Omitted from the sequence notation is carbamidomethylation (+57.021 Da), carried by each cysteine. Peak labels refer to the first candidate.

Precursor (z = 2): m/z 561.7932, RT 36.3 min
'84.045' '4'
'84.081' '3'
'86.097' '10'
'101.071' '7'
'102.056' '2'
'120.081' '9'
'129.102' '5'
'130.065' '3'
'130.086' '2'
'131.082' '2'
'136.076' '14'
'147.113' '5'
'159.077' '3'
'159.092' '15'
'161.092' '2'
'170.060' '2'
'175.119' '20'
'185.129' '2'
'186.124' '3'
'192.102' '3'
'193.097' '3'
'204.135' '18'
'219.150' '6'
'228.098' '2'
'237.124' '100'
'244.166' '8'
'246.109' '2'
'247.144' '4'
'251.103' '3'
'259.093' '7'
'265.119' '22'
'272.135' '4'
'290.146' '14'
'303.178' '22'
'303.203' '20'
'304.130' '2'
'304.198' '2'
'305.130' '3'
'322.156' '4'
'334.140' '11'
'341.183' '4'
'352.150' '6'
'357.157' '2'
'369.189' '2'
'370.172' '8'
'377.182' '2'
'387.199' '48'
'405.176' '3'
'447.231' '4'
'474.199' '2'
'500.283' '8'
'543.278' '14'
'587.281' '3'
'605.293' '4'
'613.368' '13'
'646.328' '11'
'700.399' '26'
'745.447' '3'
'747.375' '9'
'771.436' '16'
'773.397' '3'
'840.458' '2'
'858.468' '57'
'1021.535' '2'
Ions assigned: imm L/I = 86.10, internal-SA-CO = 131.08, imm Y = 136.08, internal-SA = 159.08, y1 = 175.12, internal-SAS-H2O = 228.10, a2 = 237.12, internal-SAS = 246.11, internal-YS = 251.10, b2 = 265.12, y2-H2O = 272.14, y2 = 290.15, b3-H2O = 334.14, b3 = 352.15, y3-H2O = 369.19, y3-NH3 = 370.17, y3 = 387.20, b4-H2O = 405.18, y4 = 500.28, b6-H2O = 605.29, y5 = 613.37, y6 = 700.40, y7 = 771.44, y8-H2O = 840.46, y8 = 858.47, y9 = 1021.54
Peptide matches:
#1 TYSASLIPN(+0.98)R (95%)
Modified residues: deamidation on N9 | Theoretical neutral mass: 1121.5717 Da | Precursor error: +0.1 ppm | Bond coverage: 9 of 9 | Taxon: Synechocystis sp. | Measured neutral mass: 1121.572 Da | Stretches of unproven order: none

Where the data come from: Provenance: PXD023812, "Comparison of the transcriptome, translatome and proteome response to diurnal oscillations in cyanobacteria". Derived from Synechocystis sp. PCC 6803 substr. GT-I. Sample details: strain: PCC 6803 substrain GT-I; material: cells; medium: BG-11; setting: turbidostat photobioreactor, artificial day-night light regime, 7% CO2. The proteins were cleaved with trypsin. Which instrument and fragmentation? Q Exactive HF and HCD.